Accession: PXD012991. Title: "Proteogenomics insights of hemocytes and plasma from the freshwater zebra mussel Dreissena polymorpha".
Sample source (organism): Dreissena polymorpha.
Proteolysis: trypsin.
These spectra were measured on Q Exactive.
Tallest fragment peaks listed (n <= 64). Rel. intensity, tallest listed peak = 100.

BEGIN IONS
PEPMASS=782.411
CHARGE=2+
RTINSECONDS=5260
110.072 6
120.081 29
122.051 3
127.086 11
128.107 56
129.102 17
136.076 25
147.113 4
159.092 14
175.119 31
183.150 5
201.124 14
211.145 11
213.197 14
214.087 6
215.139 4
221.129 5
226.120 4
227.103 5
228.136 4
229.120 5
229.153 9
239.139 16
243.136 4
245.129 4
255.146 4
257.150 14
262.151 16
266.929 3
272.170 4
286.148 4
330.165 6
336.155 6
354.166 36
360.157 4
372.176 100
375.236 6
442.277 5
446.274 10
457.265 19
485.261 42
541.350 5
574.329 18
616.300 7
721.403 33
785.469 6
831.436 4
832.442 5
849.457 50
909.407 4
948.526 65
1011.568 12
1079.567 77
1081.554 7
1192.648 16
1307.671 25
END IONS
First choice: [Acetyl]-LTDIMVQFQALSR
ID confidence: 0.85
Could also be: anything else - 0.15
Modifications: acetylation on the N-terminus; Calculated mass: 1562.8127 Da; Bond coverage: 11 of 12; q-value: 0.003; Protein: Myosin motor domain-containing protein (DPMN_026642, A0A9D4RDQ0); Position in protein: 679-691; Precursor neutral mass: 1562.807 Da
Fragment ions: immonium F = 120.08 | a1 = 128.11 | y1 = 175.12 | internal-LS = 201.12 | internal-VQ = 228.14 | internal-DI = 229.12 | a2 = 229.15 | b2-H2O = 239.14 | b2 = 257.15 | y2 = 262.15 | internal-TDI = 330.17 | b3-H2O = 354.17 | internal-DIM = 360.16 | b3 = 372.18 | y3 = 375.24 | y4 = 446.27 | a4 = 457.27 | b4 = 485.26 | y5 = 574.33 | b5 = 616.30 | y6 = 721.40 | y7 = 849.46 | y8 = 948.53 | y9 = 1079.57 | y10 = 1192.65 | y11 = 1307.67